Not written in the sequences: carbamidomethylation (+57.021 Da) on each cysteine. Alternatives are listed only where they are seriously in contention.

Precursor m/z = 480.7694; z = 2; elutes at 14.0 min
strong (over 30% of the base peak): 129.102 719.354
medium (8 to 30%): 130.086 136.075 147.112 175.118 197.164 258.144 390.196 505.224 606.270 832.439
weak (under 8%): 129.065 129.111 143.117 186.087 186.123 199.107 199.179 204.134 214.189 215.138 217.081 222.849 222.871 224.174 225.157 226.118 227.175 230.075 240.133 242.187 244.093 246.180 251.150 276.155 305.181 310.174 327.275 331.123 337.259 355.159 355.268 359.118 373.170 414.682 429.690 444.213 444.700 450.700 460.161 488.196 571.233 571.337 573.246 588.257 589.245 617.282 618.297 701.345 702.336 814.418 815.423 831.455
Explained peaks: 129.102: y1-H2O; 130.086: y1-NH3; 147.112: y1; 199.179: LI-CO internal; 214.189: a2; 215.138: IT internal; 217.081: TD internal; 224.174: b2-H2O; 225.157: b2-NH3; 227.175: LI internal; 230.075: DN internal; 242.187: b2; 244.093: NE internal; 258.144: y2-H2O; 276.155: y2; 327.275: a3; 331.123: TDN internal; 337.259: b3-H2O; 355.268: b3; 359.118: DNE internal; 373.170: y3-NH3; 390.196: y3; 488.196: y4-NH3; 505.224: y4; 571.337: b5; 588.257: y5-H2O; 589.245: y5-NH3; 606.270: y5; 701.345: y6-H2O; 702.336: y6-NH3; 719.354: y6; 814.418: b7; 832.439: y7
First choice: KLITDNEK, very high, 99%
PTMs: none | Cleavages seen: 7 of 7 | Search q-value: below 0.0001 | Protein's organism: Mus musculus | Measured neutral mass: 959.524 Da | Residues the ladder does not order: none

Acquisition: Sampled organism(s): Mus musculus. Sample conditions: material: male germ cells; fraction: fraction 1. Proteins were proteolysed with trypsin. Measured on Q Exactive HF (HCD).